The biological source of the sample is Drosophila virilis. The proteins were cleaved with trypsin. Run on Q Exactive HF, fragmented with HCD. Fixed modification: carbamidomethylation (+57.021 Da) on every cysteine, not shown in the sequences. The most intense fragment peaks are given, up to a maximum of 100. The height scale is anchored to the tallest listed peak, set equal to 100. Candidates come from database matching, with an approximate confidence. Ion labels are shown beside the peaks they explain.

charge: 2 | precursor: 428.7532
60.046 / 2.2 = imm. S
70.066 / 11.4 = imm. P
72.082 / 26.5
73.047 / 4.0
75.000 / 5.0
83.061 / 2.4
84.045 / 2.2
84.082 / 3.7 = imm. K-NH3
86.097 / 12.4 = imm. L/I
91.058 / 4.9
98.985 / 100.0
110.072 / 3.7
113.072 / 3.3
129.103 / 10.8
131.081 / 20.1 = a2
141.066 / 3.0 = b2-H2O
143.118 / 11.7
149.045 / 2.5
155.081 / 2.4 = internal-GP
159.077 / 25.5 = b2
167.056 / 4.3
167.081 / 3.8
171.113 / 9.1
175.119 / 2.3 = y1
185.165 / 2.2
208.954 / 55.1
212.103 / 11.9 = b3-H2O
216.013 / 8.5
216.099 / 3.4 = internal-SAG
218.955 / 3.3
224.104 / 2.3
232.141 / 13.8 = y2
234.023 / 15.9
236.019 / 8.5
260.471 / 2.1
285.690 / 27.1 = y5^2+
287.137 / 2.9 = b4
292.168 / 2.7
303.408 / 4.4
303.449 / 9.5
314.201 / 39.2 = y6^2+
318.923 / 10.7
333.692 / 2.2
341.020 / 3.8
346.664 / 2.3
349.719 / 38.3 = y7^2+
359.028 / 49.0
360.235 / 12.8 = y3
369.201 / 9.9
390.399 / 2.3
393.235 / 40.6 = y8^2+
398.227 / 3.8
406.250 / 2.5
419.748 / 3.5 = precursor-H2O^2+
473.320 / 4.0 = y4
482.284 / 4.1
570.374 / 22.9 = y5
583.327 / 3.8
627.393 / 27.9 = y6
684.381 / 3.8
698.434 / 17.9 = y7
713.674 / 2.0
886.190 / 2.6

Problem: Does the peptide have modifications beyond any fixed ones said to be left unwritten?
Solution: No, nothing to report.

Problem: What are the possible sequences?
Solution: ASAGPLKGR (very high, 99%)

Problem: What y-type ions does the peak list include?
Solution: y1, y2, y3, y4, y5, y6, y7 and y8.